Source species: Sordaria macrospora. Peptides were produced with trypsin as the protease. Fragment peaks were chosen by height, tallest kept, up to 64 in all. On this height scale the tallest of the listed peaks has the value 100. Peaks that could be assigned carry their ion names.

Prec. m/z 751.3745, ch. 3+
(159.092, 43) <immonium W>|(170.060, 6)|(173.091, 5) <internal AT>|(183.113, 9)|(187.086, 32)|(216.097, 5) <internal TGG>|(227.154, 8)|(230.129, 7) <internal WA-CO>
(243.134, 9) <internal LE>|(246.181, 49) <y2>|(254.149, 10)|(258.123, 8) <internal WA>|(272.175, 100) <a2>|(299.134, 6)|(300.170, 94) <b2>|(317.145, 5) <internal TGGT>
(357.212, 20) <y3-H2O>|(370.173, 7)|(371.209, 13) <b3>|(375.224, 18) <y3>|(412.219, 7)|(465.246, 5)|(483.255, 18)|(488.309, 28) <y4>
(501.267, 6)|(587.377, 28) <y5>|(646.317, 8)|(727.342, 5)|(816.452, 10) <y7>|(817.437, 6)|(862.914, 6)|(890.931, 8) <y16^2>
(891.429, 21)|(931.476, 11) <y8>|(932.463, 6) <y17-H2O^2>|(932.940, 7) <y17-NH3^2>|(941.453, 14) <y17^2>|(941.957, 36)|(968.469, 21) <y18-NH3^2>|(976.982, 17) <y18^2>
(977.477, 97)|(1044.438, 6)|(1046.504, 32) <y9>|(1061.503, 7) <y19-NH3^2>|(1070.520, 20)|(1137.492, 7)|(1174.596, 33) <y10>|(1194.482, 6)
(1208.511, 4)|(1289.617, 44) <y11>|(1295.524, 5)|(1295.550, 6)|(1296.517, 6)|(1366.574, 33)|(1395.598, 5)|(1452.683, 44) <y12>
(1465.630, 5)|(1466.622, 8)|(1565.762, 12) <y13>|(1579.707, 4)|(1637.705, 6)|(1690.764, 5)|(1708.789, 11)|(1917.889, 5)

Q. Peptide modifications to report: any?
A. No modifications to list.

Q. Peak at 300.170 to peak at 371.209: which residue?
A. The two peaks differ by 71.039; this matches alanine (A), residue mass 71.037.

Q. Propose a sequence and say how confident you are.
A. IWATGGTLYDKDDNDVLEVK
Chance of being right: 0.99
Lower-ranked matches: -

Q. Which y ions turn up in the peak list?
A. y2, y3, y4, y5, y7, y8, y9, y10, y11, y12, y13, y16, y17 and y18.

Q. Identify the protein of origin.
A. NmrA-like domain-containing protein (SMACR_06926, A0A8S8ZX20), residues 301 to 320.